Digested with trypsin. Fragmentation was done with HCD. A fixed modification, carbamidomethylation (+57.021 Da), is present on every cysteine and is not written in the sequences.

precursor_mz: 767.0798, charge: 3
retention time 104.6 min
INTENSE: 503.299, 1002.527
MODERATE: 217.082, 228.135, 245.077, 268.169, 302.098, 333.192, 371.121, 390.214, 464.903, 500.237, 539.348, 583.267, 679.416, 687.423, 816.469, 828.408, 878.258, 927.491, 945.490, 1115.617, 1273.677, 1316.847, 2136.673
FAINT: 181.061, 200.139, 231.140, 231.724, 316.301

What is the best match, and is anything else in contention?
DEGSVLVQVVSAIGEEAILGWK
P(correct): 0.99
Not ruled out: none found

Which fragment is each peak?
mz,ion
1002.527,y9
503.299,y4
390.214,y3
828.408,b8
1273.677,y12
1115.617,y10
245.077,b2
217.082,a2
816.469,y7
927.491,b9
583.267,b6-18
302.098,b3
371.121,b4-18
228.135,internal VQ
687.423,y6
945.490,y8
333.192,y2
200.139,internal VQ-28

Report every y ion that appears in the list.
y2, y3, y4, y6, y7, y8, y9, y10 and y12.